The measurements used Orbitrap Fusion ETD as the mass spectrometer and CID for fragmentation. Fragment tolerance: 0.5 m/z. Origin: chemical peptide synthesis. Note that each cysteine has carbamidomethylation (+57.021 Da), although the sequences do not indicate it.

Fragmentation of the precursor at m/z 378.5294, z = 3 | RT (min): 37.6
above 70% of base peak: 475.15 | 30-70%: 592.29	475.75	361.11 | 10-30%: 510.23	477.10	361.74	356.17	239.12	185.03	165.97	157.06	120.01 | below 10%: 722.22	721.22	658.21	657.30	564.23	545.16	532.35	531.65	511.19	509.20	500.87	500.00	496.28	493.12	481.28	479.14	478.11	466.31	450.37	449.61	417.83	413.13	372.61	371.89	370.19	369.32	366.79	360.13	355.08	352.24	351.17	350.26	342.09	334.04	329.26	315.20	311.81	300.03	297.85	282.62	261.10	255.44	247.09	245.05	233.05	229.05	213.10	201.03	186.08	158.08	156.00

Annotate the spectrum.
m/z 475.15: y8(2+)
m/z 361.11: y6(2+)
m/z 477.10: y4
m/z 510.23: b5
m/z 185.03: b2
m/z 157.06: a2
m/z 120.01: immonium F
m/z 239.12: y4(2+)
m/z 466.31: y8-18(2+)
m/z 511.19: b5 M+1
m/z 417.83: y7(2+)
m/z 478.11: y4 M+1
m/z 721.22: y6
m/z 657.30: b6
m/z 300.03: b3
m/z 413.13: b4
m/z 722.22: y6 M+1

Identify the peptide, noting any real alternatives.
ALDLPFPSHH (99%)

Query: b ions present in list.
b2, b3, b4, b5 and b6.